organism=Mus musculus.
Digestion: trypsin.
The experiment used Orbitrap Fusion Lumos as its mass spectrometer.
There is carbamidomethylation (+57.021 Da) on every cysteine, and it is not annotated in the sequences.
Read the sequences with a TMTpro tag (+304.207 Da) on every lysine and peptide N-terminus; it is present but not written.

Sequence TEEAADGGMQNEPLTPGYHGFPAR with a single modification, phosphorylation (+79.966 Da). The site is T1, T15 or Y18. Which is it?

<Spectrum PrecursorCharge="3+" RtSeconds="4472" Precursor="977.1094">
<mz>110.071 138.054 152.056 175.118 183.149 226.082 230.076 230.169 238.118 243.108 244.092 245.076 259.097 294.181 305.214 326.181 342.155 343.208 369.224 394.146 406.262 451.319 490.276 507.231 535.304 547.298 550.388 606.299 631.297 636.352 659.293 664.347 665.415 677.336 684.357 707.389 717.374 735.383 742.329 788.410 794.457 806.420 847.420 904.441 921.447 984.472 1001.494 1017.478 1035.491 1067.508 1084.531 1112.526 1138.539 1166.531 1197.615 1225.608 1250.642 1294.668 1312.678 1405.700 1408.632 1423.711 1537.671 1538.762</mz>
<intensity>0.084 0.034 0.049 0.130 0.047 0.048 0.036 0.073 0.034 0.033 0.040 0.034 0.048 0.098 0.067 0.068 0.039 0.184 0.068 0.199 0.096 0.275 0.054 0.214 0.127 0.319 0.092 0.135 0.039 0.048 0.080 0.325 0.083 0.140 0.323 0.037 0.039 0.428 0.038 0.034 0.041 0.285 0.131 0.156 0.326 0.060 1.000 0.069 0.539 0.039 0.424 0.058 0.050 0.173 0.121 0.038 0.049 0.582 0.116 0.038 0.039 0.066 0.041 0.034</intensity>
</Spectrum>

On the basis of y_7 at 847.420, y_8 at 904.441 and y_9 at 1001.494, the site that fits is T15, not Y18. Judged by b_4 at 735.383, b_6 at 921.447 and b_8 at 1035.491, the fit is to T15 and not to T1. Site assignment: T15 (TEEAADGGMQNEPLT[Phospho]PGYHGFPAR).

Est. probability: 99%
Peak labels: 1001.494 = y_9 | 1294.668 = y_12-H3PO4 | 1035.491 = b_8 | 735.383 = b_4 | 1084.531 = y_10-H3PO4 | 921.447 = b_6 | 664.347 = b_3 | 684.357 = y_6 | 547.298 = y_5 | 806.420 = b_5 | 343.208 = y_3 | 1166.531 = b_9 | 904.441 = y_8 | 847.420 = y_7 | 175.118 = y_1 | 535.304 = b_2 | 1197.615 = y_11-H3PO4 | 406.262 = b_1 | 110.071 = Imm-H | 659.293 = int. PGYHGF | 1017.478 = b_8-H2O | 326.181 = y_3-NH3 | 305.214 = intact tag | 1423.711 = y_13-H3PO4 | 984.472 = y_9-NH3 | 490.276 = y_4 | 1138.539 = a_9 | 226.082 = int. NE-H2O | 636.352 = a_3 | 1537.671 = b_12 | 244.092 = int. NE | 342.155 = int. HGF | 1408.632 = b_11 | 717.374 = b_4-H2O | 707.389 = a_4 | 230.076 = int. DGG | 788.410 = b_5-H2O | 243.108 = int. QN